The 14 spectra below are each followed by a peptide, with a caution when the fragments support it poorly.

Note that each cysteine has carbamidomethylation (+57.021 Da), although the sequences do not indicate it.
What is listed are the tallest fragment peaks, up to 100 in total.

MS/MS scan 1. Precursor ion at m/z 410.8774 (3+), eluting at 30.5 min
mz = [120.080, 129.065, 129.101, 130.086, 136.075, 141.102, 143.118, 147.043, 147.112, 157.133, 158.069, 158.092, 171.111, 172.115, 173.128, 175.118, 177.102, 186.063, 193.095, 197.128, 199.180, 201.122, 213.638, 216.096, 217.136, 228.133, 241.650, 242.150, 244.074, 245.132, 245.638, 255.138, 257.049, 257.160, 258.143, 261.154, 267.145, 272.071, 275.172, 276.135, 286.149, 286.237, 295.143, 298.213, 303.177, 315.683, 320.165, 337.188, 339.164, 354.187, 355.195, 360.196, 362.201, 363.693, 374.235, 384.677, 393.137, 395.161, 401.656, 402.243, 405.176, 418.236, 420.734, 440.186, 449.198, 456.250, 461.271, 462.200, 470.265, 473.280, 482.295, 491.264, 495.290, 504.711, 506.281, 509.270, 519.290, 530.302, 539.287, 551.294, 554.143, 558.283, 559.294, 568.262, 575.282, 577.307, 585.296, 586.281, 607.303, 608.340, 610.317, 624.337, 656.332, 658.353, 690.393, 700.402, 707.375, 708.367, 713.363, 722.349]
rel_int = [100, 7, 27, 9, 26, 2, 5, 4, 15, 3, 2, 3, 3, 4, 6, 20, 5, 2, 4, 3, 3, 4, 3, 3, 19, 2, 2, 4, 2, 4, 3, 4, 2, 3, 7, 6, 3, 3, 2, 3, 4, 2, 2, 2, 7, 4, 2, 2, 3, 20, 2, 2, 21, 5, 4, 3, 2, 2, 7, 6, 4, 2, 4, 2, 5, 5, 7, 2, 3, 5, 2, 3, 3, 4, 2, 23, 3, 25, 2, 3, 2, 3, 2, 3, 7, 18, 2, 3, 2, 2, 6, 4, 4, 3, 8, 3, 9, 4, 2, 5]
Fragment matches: y1 147.11; y2 275.17; y3 362.20; y4 509.27; y4²⁺ 255.14; y5 656.33; y6 713.36; b2 276.14; b3 405.18; b5 575.28; b6 722.35; y1-H2O 129.10; y1-NH3 130.09; y2-H2O 257.16; y2-NH3 258.14; y4-H2O 491.26; b6-CH4SO 658.35; Imm-F 120.08
Best match: M[+15.9949]KELGFFSQK [99%]
Mods: oxidation on M1 | Taxon: Caenorhabditis elegans | Precursor neutral mass: 1229.610 Da

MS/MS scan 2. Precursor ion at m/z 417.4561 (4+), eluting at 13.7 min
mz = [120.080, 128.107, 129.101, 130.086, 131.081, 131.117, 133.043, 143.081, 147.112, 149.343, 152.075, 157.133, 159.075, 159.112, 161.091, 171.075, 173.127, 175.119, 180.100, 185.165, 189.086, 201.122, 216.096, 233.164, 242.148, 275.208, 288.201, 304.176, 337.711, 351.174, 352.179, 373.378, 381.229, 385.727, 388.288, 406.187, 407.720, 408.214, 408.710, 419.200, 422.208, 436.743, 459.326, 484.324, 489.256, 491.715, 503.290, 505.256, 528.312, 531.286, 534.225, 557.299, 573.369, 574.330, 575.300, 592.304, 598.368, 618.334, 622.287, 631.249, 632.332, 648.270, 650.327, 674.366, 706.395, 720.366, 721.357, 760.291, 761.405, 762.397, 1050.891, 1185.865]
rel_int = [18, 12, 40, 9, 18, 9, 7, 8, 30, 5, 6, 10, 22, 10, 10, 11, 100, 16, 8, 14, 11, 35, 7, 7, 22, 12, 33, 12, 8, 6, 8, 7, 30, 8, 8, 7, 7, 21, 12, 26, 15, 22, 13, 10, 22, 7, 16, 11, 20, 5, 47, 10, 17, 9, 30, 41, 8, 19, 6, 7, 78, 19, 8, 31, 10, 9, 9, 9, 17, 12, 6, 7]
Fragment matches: y1 147.11; y2 275.21; y3 388.29; y4 459.33; y5 573.37; y6²⁺ 337.71; y7²⁺ 381.23; b2 304.18; b3 419.20; b4 534.23; b5 648.27; y1-H2O 129.10; y1-NH3 130.09; y8-H2O²⁺ 436.74; b5-NH3 631.25; b6-NH3 760.29; Imm-F 120.08
Best match: RFDDNEESTNAIKK [99%]
Mods: none | Taxon: Caenorhabditis elegans | Precursor neutral mass: 1665.795 Da

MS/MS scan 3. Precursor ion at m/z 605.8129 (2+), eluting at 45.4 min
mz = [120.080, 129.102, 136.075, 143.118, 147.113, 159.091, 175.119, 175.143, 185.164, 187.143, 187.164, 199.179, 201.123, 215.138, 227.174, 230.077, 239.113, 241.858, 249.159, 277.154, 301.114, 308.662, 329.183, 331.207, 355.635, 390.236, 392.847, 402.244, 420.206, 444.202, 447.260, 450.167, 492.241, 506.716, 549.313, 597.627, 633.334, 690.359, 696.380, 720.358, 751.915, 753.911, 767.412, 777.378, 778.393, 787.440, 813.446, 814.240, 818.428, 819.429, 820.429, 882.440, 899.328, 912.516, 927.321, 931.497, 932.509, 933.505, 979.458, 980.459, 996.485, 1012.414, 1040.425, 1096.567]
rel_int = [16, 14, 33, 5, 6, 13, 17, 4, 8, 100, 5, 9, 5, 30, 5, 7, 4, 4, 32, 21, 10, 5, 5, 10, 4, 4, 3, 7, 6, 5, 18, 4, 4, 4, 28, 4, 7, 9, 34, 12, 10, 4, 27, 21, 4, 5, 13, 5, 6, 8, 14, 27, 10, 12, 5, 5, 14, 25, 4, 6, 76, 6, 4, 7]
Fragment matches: y1 175.12; y3 331.21; y4 402.24; y5 549.31; y6 696.38; y7 767.41; y8 882.44; y9 996.49; b2 215.14; b3 329.18; b4 444.20; y9-NH3 979.46; a2 187.14; internal-ND 230.08; internal-NDA 301.11; Imm-F 120.08
Best match: TLNDAFFAGVR [99%]
Mods: none | Taxon: Caenorhabditis elegans | Precursor neutral mass: 1209.611 Da

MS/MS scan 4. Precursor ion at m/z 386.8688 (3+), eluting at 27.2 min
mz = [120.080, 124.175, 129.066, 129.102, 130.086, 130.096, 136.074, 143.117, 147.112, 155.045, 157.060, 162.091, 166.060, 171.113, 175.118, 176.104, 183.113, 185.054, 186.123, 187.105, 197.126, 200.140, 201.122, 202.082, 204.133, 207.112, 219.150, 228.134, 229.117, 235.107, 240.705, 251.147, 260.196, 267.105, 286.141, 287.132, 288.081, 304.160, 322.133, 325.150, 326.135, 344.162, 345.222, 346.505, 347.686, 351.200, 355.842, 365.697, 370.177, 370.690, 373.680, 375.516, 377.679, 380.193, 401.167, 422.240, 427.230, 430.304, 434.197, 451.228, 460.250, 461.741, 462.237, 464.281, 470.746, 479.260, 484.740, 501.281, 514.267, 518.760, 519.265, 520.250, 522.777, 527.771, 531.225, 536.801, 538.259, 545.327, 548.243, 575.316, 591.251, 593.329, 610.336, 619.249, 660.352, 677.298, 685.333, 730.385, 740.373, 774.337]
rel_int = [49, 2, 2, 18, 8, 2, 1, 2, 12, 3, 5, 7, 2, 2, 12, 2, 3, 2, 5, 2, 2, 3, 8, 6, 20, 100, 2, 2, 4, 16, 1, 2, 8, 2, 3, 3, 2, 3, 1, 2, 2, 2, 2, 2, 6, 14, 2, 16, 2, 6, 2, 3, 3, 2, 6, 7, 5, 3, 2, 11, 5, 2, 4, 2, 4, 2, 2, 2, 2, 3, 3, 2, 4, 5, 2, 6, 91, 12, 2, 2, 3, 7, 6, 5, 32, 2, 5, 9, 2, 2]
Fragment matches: y1 147.11; y2 204.13; y3 351.20; y3²⁺ 176.10; y4 464.28; y5 593.33; y6 730.39; y6²⁺ 365.70; y7²⁺ 422.24; y8²⁺ 479.26; y9²⁺ 522.78; b2 202.08; y1-H2O 129.10; y1-NH3 130.09; y2-H2O 186.12; y2-NH3 187.11; y5-H2O 575.32; y8-NH3²⁺ 470.75; y9-NH3²⁺ 514.27; b2-NH3 185.05; b6-H2O 677.30; internal-IHE 380.19; Imm-F 120.08
Best match: NSNIHELFGK [99%]
Mods: none | Taxon: Caenorhabditis elegans | Precursor neutral mass: 1157.585 Da

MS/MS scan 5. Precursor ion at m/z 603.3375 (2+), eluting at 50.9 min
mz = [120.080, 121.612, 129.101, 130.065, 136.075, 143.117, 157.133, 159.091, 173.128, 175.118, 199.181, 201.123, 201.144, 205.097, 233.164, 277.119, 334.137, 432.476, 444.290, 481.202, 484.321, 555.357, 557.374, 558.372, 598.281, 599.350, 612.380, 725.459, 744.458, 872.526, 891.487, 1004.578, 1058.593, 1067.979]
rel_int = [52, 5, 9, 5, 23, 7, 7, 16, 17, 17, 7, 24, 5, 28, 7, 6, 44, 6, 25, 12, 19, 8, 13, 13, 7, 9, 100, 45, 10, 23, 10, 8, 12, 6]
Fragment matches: y1 175.12; y4 484.32; y5 555.36; y6 612.38; y7 725.46; y8 872.53; y10 1058.59; b2 205.10; b3 334.14; b4 481.20; internal-EF 277.12; Imm-F 120.08
Best match: FGEFIGAPVLR [99%]
Mods: none | Taxon: Caenorhabditis elegans | Precursor neutral mass: 1204.660 Da

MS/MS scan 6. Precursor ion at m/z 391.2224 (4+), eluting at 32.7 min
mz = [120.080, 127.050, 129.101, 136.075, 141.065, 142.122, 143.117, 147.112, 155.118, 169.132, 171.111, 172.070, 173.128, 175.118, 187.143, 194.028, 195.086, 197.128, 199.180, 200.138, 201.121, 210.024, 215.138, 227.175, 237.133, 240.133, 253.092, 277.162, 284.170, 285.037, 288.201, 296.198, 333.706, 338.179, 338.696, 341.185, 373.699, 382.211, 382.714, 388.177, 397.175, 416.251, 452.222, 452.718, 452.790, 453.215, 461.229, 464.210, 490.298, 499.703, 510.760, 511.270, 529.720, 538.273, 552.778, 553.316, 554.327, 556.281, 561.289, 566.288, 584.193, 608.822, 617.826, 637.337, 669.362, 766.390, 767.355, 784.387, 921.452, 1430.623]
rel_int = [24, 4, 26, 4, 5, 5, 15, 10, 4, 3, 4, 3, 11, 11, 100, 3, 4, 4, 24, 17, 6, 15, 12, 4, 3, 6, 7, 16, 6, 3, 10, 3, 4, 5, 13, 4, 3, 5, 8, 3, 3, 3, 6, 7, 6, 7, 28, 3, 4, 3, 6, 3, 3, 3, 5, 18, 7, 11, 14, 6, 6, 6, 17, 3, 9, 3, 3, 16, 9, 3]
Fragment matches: y1 147.11; y2 284.17; y5 556.28; y6 669.36; y7 784.39; y8 921.45; y8²⁺ 461.23; y9²⁺ 510.76; y10²⁺ 561.29; y11²⁺ 617.83; b2 215.14; y1-H2O 129.10; y5-H2O 538.27; y7-H2O 766.39; y7-NH3 767.36; y8-H2O²⁺ 452.22; y8-NH3²⁺ 452.72; y10-NH3²⁺ 552.78; y11-H2O²⁺ 608.82; b2-H2O 197.13; a2 187.14; internal-IG-CO 143.12; internal-IG 171.11; internal-TV-CO 173.13; internal-II-CO 199.18; internal-TV 201.12; internal-II 227.18; internal-VH 237.13; internal-HD 253.09; internal-TVH 338.18
Best match: TIILTVHDIGTNHK [99%]
Mods: none | Taxon: Caenorhabditis elegans | Precursor neutral mass: 1560.860 Da

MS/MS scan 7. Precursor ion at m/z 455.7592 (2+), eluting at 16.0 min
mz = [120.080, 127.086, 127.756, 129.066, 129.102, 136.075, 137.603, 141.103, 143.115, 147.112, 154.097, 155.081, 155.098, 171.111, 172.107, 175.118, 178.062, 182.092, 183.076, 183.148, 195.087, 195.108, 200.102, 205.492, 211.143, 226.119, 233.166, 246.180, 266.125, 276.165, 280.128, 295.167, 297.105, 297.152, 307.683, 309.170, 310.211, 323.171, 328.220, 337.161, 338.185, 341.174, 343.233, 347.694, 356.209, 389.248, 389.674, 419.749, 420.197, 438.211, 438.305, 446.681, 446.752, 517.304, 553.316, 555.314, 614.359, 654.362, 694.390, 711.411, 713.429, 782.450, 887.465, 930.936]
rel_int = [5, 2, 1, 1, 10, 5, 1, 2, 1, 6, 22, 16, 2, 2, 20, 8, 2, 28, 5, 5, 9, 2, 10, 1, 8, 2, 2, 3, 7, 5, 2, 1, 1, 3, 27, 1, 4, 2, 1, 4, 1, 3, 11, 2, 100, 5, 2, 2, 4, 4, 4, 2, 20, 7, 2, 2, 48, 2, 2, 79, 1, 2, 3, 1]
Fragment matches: y1 175.12; y2 276.17; y3 389.25; y4 517.30; y5 614.36; y5²⁺ 307.68; y6 711.41; y6²⁺ 356.21; y7 782.45; b2 200.10; b3 297.15; y6-NH3 694.39; y6-NH3²⁺ 347.69; b2-H2O 182.09; b2-NH3 183.08; b3-NH3 280.13; a2 172.11; prec-H2O²⁺ 446.75; internal-PQ 226.12; internal-PPQ 323.17
Best match: QAPPQITR [99%]
Mods: none | Taxon: Caenorhabditis elegans | Precursor neutral mass: 909.504 Da

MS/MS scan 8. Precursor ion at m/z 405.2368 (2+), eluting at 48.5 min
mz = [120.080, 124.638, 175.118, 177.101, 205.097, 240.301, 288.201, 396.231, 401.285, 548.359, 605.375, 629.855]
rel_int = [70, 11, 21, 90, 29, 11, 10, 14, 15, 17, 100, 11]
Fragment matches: y1 175.12; y2 288.20; y3 401.29; y4 548.36; y5 605.38; b2 205.10; a2 177.10; prec-H2O²⁺ 396.23; Imm-F 120.08
Best match: GFGFILR [99%]
Mods: none | Taxon: Caenorhabditis elegans | Precursor neutral mass: 808.459 Da

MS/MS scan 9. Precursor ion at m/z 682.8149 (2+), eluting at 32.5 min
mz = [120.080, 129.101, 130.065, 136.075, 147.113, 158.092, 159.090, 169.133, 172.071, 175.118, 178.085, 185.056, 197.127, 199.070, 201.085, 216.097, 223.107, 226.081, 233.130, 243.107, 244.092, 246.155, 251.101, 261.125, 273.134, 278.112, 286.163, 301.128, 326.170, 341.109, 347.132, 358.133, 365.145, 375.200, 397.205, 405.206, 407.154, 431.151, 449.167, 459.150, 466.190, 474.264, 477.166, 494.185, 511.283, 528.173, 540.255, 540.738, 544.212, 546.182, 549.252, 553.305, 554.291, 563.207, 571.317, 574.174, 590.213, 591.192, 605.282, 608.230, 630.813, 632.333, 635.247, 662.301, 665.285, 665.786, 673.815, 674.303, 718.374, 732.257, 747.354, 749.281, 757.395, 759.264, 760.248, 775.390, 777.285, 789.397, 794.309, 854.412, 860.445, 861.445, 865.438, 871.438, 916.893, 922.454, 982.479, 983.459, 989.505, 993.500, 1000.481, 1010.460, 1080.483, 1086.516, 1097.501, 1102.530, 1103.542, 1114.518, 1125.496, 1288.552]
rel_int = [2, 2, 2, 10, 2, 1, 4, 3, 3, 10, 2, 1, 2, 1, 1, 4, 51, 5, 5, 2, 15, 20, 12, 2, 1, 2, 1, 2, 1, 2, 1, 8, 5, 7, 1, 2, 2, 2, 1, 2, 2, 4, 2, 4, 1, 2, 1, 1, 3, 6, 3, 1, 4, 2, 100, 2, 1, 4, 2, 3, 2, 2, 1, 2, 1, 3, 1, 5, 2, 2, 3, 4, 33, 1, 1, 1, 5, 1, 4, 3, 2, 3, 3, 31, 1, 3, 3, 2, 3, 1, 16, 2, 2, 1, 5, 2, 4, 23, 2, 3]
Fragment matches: y1 175.12; y2 246.16; y3 375.20; y4 474.26; y5 571.32; y5²⁺ 286.16; y6 757.40; y7 871.44; y8 1000.48; y9 1114.52; b2 251.10; b3 365.15; b4 494.19; b5 608.23; b6 794.31; y1-NH3 158.09; y5-H2O 553.31; y5-NH3 554.29; y7-NH3 854.41; y8-NH3 983.46; y9-NH3 1097.50; y9-NH3²⁺ 549.25; b3-H2O 347.13; b5-H2O 590.21; b6-NH3 777.29; a2 223.11; a4 466.19; prec-NH3²⁺ 674.30; internal-PV-CO 169.13; internal-PV 197.13; internal-EA 201.09; internal-NE-CO 216.10; internal-NE-H2O 226.08; internal-NE 244.09; internal-NW-CO 273.13; internal-YN 278.11; internal-NW 301.13; internal-PVE 326.17; internal-NEN 358.13; internal-PVEA 397.21; internal-YNE 407.15; internal-NENW 544.21; Imm-Y 136.08; Imm-W 159.09
Best match: SYNENWPVEAR [99%]
Mods: none | Precursor neutral mass: 1363.615 Da

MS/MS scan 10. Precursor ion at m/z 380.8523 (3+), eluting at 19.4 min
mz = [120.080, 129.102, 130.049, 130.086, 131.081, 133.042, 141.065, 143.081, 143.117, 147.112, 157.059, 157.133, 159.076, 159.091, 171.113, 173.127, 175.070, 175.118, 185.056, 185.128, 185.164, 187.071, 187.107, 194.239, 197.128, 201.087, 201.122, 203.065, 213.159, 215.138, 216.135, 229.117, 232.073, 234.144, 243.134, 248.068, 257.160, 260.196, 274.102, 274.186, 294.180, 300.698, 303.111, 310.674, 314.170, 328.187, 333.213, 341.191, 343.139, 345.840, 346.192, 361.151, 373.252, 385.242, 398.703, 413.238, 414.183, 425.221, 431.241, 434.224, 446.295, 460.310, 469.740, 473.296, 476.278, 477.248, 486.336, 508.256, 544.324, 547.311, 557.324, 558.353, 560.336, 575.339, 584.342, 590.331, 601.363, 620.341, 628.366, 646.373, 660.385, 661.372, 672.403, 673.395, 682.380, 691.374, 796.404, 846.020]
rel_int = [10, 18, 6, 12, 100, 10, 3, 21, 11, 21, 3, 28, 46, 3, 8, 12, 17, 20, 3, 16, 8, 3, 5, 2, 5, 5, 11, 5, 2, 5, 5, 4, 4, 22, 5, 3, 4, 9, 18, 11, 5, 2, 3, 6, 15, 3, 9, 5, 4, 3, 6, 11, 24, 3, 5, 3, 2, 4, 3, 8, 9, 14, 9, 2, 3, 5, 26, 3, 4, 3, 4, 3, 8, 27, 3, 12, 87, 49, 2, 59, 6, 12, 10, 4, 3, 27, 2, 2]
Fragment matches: y1 147.11; y2 294.18; y3 431.24; y4 544.32; y5²⁺ 341.19; y6 796.40; y6²⁺ 398.70; y7²⁺ 434.22; y8²⁺ 469.74; b2 203.07; b3 274.10; y1-H2O 129.10; y1-NH3 130.09; y7-H2O²⁺ 425.22; b2-H2O 185.06; a2 175.07; Imm-F 120.08
Best match: DSAADHLHFK [90%]
Mods: none | Taxon: Caenorhabditis elegans | Precursor neutral mass: 1139.535 Da

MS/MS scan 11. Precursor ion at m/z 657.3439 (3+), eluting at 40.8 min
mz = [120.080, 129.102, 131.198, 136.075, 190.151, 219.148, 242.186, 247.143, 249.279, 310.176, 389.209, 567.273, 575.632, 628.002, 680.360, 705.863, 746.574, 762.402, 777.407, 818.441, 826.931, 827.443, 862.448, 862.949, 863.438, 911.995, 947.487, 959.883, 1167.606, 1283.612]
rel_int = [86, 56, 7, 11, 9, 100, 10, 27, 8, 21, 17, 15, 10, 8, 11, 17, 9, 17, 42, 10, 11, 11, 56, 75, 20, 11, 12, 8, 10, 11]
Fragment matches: y2 310.18; y5 567.27; y6 680.36; y7 777.41; y7²⁺ 389.21; y10 1167.61; y12²⁺ 705.86; y13²⁺ 762.40; y14²⁺ 826.93; y15²⁺ 862.45; y16²⁺ 912.00; b2 247.14; y1-H2O 129.10; a2 219.15; internal-IK 242.19; Imm-F 120.08; Imm-Y 136.08; y15²⁺ iso1 862.95
Best match: FVAEIKDFDKPLAGEYK [99%]
Mods: none | Taxon: Caenorhabditis elegans | Precursor neutral mass: 1969.010 Da

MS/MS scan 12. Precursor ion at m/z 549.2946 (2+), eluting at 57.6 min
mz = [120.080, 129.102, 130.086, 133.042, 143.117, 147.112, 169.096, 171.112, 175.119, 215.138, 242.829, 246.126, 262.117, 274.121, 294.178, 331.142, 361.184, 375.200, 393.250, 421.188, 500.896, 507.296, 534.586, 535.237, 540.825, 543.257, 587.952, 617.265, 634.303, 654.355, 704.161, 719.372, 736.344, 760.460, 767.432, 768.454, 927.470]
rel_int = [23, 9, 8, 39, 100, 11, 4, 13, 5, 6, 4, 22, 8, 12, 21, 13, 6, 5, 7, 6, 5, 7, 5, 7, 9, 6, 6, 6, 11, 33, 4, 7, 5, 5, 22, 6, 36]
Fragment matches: y1 147.11; y2 294.18; y3 393.25; y4 507.30; y5 654.36; y6 767.43; y7 927.47; b2 171.11; b3 331.14; y1-H2O 129.10; y1-NH3 130.09; a2 143.12; internal-IC-CO 246.13; internal-FN 262.12; internal-IC 274.12; internal-FNV 361.18; internal-LFN 375.20; internal-CLF 421.19; Imm-F 120.08; Imm-C(cam) 133.04
Best match: GICLFNVFK [99%]
Mods: only the fixed ones | Taxon: Caenorhabditis elegans | Precursor neutral mass: 1096.575 Da

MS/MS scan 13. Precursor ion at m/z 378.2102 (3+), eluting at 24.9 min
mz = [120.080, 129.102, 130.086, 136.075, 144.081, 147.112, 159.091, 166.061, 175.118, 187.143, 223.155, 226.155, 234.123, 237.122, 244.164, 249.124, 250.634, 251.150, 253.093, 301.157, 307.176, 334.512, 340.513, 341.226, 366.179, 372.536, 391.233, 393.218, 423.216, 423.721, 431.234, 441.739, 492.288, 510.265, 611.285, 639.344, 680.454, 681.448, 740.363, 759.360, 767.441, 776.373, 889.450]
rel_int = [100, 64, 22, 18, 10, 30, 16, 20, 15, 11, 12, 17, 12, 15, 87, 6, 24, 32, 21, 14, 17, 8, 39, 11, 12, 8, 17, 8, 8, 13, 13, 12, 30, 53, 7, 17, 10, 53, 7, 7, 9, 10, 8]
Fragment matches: y1 147.11; y2 244.16; y3 391.23; y4 492.29; y5 639.34; y6 767.44; y7²⁺ 441.74; y8²⁺ 510.27; y8³⁺ 340.51; b2 251.15; b3 366.18; b7 889.45; y1-H2O 129.10; y1-NH3 130.09; y2-H2O 226.16; a2 223.16; prec-NH3³⁺ 372.54; internal-FT 249.12; internal-HD 253.09; Imm-F 120.08
Best match: LHDKFTFPK [99%]
Mods: none | Precursor neutral mass: 1131.609 Da

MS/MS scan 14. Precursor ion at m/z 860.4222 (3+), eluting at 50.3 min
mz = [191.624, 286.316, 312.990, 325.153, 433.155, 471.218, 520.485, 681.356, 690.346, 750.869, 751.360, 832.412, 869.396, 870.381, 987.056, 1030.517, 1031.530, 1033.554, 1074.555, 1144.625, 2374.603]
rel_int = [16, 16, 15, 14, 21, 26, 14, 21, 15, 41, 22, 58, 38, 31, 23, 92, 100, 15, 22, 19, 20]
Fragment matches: y7 832.41; y9 1030.52; y14²⁺ 750.87; b4 433.16; internal-PSGTQ 471.22
Best match: TSDEPPEIPLPSGTQPTPDSVWTK [60%]; other [40%]
Precursor neutral mass: 2578.245 Da

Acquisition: The sample under study is from Caenorhabditis elegans. The sample: material: embryos; treatment: heat stress (26 °C); extract: GFP-Trap immunoprecipitation. Proteolysis: trypsin. For these measurements the instrument was Orbitrap Exploris 480 and fragmentation was done by HCD.